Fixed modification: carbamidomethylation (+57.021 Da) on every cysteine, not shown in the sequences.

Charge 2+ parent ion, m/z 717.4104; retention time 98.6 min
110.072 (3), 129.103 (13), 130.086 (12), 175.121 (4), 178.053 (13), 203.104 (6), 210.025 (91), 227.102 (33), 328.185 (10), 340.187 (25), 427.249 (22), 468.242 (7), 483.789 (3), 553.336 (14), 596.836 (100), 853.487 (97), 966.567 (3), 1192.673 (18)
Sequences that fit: {"AGLPELPPQKVER": "highly likely"}
Molecular formula: C64H108N18O19
Theoretical neutral mass: 1432.8038 Da
Precursor mass error: +1.7 ppm
Bond coverage: 4 of 12
Order not fixed by the main ion series: A1-L3, P4-E5, P7-E12
Ions assigned:
* 175.121 = y1
* 227.102 = int(PE)
* 340.187 = int(LPE)
* 427.249 = y7++
* 468.242 = b5
* 483.789 = y8++
* 596.836 = y10++
* 853.487 = y7
* 966.567 = y8
* 1192.673 = y10

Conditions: The sample comes from Pseudomonas putida KT2440. Conditions of this sample: strain: PaW85 (KT2440 isogenic); material: whole cells; genotype: rluA deletion; medium: M9 glucose + casamino acids; time: mid-log phase. Peptides were generated by digestion with trypsin. Run on LTQ Orbitrap XL.